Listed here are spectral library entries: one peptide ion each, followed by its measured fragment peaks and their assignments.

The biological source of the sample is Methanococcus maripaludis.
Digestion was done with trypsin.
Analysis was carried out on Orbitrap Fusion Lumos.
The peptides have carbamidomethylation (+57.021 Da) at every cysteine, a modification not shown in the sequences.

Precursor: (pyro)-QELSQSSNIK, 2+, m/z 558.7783
84.044  57 [a1]
86.096  999 [imm(L/I)]
92.016  78
101.071  50 [imm(Q)]
129.101  168 [y1-H2O]
129.336  62
130.085  69 [y1-NH3]
134.134  50
141.102  73
147.112  245 [y1]
149.229  123
149.254  250
149.262  229
149.273  82
153.063  49
156.076  109
157.133  59
169.096  75
171.076  56
173.128  172 [internal-LS-CO]
175.118  91
178.052  72
181.060  82
183.111  92 [internal-LS-H2O]
192.998  198
194.994  84
198.087  66 [internal-SQ-H2O]
200.139  77
201.123  124 [internal-LS]
201.566  61
210.024  475
212.020  126
216.097  130 [internal-SQ]
239.114  56
240.133  71
241.081  105 [b2]
253.129  156
259.128  208
260.198  81 [y2]
298.139  88
331.140  142
338.688  63 [y6++]
354.166  150 [b3]
373.689  73 [y7-NH3++]
412.195  90
441.198  178 [b4]
461.272  207 [y4]
548.303  696 [y5]
659.336  204 [y6-NH3]
676.359  258 [y6]
745.383  109 [y7-H2O]
746.367  98 [y7-NH3]
763.392  488 [y7]
843.383  106
Confidence: 99%

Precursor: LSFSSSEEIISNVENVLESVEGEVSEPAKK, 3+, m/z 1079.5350
120.080  662 [imm(F)]
129.101  150 [y1-H2O]
173.127  175 [a2]
178.321  155
186.122  81
201.122  264 [b2]
202.081  97 [internal-SN]
207.112  199 [internal-SF-CO]
217.080  80 [internal-SE]
235.107  189 [internal-SF]
243.133  119 [internal-EI]
244.091  78 [internal-EN]
275.207  140 [y2]
297.154  65 [internal-ISN-H2O]
297.191  297 [internal-PAK]
301.149  86 [internal-SNV]
304.127  161 [internal-SFS-H2O]
312.155  70
315.165  66 [internal-ISN]
322.138  135 [internal-SFS]
330.179  313 [b3-H2O]
343.160  159 [internal-NVE]
346.124  152 [internal-SEE]
372.181  120
390.203  62
391.158  97
414.232  72 [internal-ISNV]
417.212  103 [b4-H2O]
430.192  87 [internal-SNVE]
433.157  127 [internal-SSEE]
435.223  115 [b4]
441.198  66
443.296  999 [y4]
459.210  121 [internal-SEEI]
486.233  128
502.185  90
504.241  89 [b5-H2O]
520.190  105
528.236  71
543.278  73
544.233  72
546.245  121
556.268  66
572.336  121 [y5]
589.223  93
597.252  72
615.268  92
626.278  80
633.272  108
643.303  148
657.310  62
659.367  381 [y6]
667.260  65
702.303  64
720.312  78 [b7-H2O]
736.279  107
739.358  98
746.350  70
751.386  103 [y14++]
754.294  67
756.382  139
758.437  262 [y7]
780.341  89
831.350  101
849.358  197 [b8-H2O]
867.372  249 [b8]
868.392  174
869.452  83
887.479  108 [y8]
944.499  599 [y9]
946.479  70
952.468  74
962.443  185 [b9-H2O]
972.492  79
980.456  256 [b9]
1029.022  139 [y19++]
1029.521  202 [y19++ isotope]
1055.535  92 [y10-H2O]
1072.535  619 [y20++]
1093.539  154 [b10]
1129.078  439 [y21++]
1172.611  225 [y11]
1185.617  319 [y22++]
1241.625  121 [y12-H2O]
1250.135  241 [y23++]
1259.643  649 [y12]
1314.662  100 [y24++]
1315.165  246 [y24++ isotope]
1358.176  165 [y25++]
1358.679  330 [y25++ isotope]
1370.679  104 [y13-H2O]
1388.684  546 [y13]
1393.671  109 [b13]
1401.697  117 [y26++]
1402.196  267 [y26++ isotope]
1445.205  128 [y27++]
1501.768  564 [y14]
1600.838  142 [y15]
1714.877  164 [y16]
1843.925  178 [y17]
Confidence: 99%

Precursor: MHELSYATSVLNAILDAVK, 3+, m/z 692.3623
110.070  22 [imm(H)]
120.079  30
129.101  36 [y1-H2O]
130.085  34 [y1-NH3]
132.407  25
136.075  116 [imm(Y)]
143.215  28
147.112  92 [y1]
153.065  46
155.081  28
159.112  61 [y3++]
171.075  52
178.320  192
185.162  34
186.086  40 [internal-NA]
228.133  78 [internal-LN]
242.894  33
267.108  38 [internal-HE]
269.106  156 [b2]
270.690  36
291.721  36
299.170  125 [internal-LNA]
300.156  43 [internal-LDA]
307.116  45
317.216  117 [y3]
342.205  45
367.231  44
382.654  35
398.147  119 [b3]
399.223  39 [internal-LDAV]
409.161  999
416.686  93 [b7++]
432.245  192 [y4]
458.202  48 [b8-H2O++]
481.844  37
485.733  36
492.713  268
501.721  120 [b9-H2O++]
511.232  107 [b4]
521.158  42
541.287  50
545.328  254 [y5]
551.256  85 [b10-H2O++]
580.255  62 [b5-H2O]
598.260  59 [b5]
658.412  277 [y6]
697.383  53
709.340  61 [b13++]
729.448  262 [y7]
743.312  156 [b6-H2O]
761.325  163 [b6]
826.469  84 [y8-NH3]
832.365  239 [b7]
843.490  567 [y8]
915.401  132 [b8-H2O]
933.412  90 [b8]
939.541  92 [y9-NH3]
956.574  511 [y9]
958.395  59
967.555  50
984.422  183
1000.428  46
1002.431  246 [b9-H2O]
1020.440  93 [b9]
1055.647  88 [y10]
1101.495  162 [b10-H2O]
1119.502  63 [b10]
1142.684  75 [y11]
1766.474  39
Confidence: 99%

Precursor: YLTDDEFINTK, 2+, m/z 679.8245
120.080  43 [imm(F)]
129.101  167 [y1-H2O]
130.086  36 [y1-NH3]
136.075  816 [imm(Y)]
143.117  42
147.112  156 [y1]
157.133  36
158.092  26
171.075  23
175.118  106
178.324  28
183.149  35
185.127  55
187.143  35 [internal-LT-CO]
199.070  28 [internal-TD-H2O]
199.107  25
200.138  24 [internal-IN-CO]
201.122  48
202.130  44
211.143  34
215.138  61 [internal-LT]
216.097  30 [internal-NT]
217.081  31 [internal-TD]
218.149  131
226.118  45
228.133  29 [internal-IN]
230.075  25
231.061  36 [internal-DD]
233.164  26
235.074  42
244.128  49
248.160  80 [y2]
249.159  999 [a2]
251.101  56
261.155  22
270.155  36
277.121  22
277.154  306 [b2]
279.095  39
300.154  248
314.095  31 [internal-TDD-H2O]
326.173  22
327.167  36
332.110  43 [internal-TDD]
334.140  31
344.192  31 [y3-H2O]
345.176  90 [y3-NH3]
350.133  96
360.101  45 [internal-DDE]
362.202  245 [y3]
371.190  26
378.201  64 [b3]
381.212  194
392.143  42 [internal-DEF]
421.171  158
425.131  25
435.223  143
443.141  37
463.216  59
475.221  29 [b4-H2O]
475.286  116 [y4]
496.239  129
506.260  34
507.172  63 [internal-DDEF]
534.254  75
541.752  105 [y9++]
567.277  93
574.298  30
575.293  24
589.291  43 [y10-H2O++]
590.208  55
608.224  35
620.244  21
622.351  109 [y5]
628.278  27
662.338  47
670.361  38
670.839  69
671.321  87
673.358  27
721.305  37
733.388  35 [y6-H2O]
751.395  133 [y6]
786.442  69
818.319  28
866.418  173 [y7]
905.469  27
935.454  29
936.403  21
963.442  38 [y8-H2O]
975.472  21
981.448  315 [y8]
986.485  30
1016.509  24
1017.506  27
1064.484  72 [y9-H2O]
1065.471  32 [y9-NH3]
1082.494  657 [y9]
1117.551  22
1195.574  59 [y10]
Confidence: 99%

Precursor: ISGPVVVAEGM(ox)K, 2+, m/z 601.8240
86.096  188 [imm(L/I)]
120.080  90
127.086  83
129.102  83 [y1-H2O]
130.085  27 [y1-NH3]
136.075  124
141.102  61
147.112  78 [y1]
155.081  129
169.097  79
169.133  196
173.128  142 [a2]
175.118  53
178.053  31
178.086  50
183.112  25 [b2-H2O]
187.107  366
197.128  96
201.123  121 [b2]
210.025  129
215.102  33
215.139  36
223.107  999
226.154  74
235.107  42
240.134  99 [b3-H2O]
242.113  36 [internal-SGP]
246.181  30
251.102  110
254.149  166 [internal-GPV]
258.144  160 [b3]
263.102  66
277.155  36
279.097  29
287.171  55 [y3-CH4SO]
288.203  25
294.146  38 [y2]
296.196  60 [internal-PVV]
305.148  29
313.186  106
323.170  46
325.223  86
329.181  23
341.182  94 [internal-SGPV]
346.139  33
347.228  67
350.171  28
351.169  147 [y3]
353.218  88 [internal-GPVV]
357.176  27 [internal-VAEG]
365.147  35
366.128  28
398.202  27
412.254  24
416.213  57 [y8-NH3++]
422.240  57
424.296  22
426.270  40 [a5]
437.202  50
440.249  102
452.285  28
454.270  22 [b5]
462.201  62 [y4-H2O]
473.256  137 [y9++]
476.177  35
477.237  22
480.212  138 [y4]
483.255  36
487.250  169 [y5-CH4SO]
501.767  34 [y10++]
533.245  34
539.315  29
551.248  309 [y5]
553.333  33 [b6]
562.288  35
567.313  111
575.249  30
586.318  183 [y6-CH4SO]
632.306  30 [y6-H2O]
650.316  450 [y6]
682.338  77
683.359  29
685.386  190 [y7-CH4SO]
721.347  34
739.360  632
749.383  420 [y7]
784.454  53 [y8-CH4SO]
789.344  24
838.427  87
839.445  36
848.449  100 [y8]
935.443  22
938.522  68 [y10-CH4SO]
940.514  25
945.487  83
953.453  460
973.495  23
1002.522  115 [y10]
1025.558  59 [y11-CH4SO]
1089.554  122 [y11]
Confidence: 99%